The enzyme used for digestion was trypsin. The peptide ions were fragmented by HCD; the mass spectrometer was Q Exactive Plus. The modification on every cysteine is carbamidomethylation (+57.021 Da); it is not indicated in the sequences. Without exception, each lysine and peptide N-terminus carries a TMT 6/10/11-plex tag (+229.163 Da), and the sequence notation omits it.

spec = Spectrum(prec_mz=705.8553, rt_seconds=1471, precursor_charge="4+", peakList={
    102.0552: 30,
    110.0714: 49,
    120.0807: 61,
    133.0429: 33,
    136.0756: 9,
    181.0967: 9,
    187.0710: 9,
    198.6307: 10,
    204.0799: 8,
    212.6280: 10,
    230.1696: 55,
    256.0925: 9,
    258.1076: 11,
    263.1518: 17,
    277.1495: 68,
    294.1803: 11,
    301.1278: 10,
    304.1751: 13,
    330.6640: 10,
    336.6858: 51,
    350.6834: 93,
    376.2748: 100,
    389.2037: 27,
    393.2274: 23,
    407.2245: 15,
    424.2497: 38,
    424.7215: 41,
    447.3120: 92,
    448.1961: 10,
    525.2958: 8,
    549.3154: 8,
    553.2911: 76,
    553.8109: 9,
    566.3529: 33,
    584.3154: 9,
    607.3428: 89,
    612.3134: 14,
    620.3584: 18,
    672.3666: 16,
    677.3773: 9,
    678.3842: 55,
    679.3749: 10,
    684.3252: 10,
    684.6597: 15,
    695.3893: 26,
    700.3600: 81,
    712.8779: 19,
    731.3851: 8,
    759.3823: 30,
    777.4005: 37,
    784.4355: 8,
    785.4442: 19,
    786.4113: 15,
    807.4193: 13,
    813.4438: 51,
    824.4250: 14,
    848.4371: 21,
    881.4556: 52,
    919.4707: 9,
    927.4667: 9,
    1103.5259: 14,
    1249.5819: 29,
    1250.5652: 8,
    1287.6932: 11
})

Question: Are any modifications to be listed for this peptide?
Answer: No, nothing to report.

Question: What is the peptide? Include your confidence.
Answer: GHEFIPTIYHFPANCEACAK
Est. probability: 0.99

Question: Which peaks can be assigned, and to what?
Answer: 376.2748 is y1, 350.6834 is b4++, 447.3120 is y2, 607.3428 is y3, 700.3600 is b4, 553.2911 is b3, 277.1495 is b3++, 120.0807 is immonium F, 230.1696 is cleaved tag, 678.3842 is y4, 813.4438 is b5, 110.0714 is immonium H, 424.2497 is b2, 777.4005 is b11-H2O++, 133.0429 is immonium C(cam), 759.3823 is internal PTIYHF, 102.0552 is immonium E, 1249.5819 is y9, 712.8779 is b10++, 785.4442 is a5, 672.3666 is a4, 407.2245 is b5++, 786.4113 is b11++, 612.3134 is internal PTIYH, 304.1751 is y3++, 807.4193 is y5, 1287.6932 is b9, 301.1278 is internal YH, 448.1961 is internal YHF, 212.6280 is b2++, 136.0756 is immonium Y, 553.8109 is b8-H2O++, 525.2958 is a3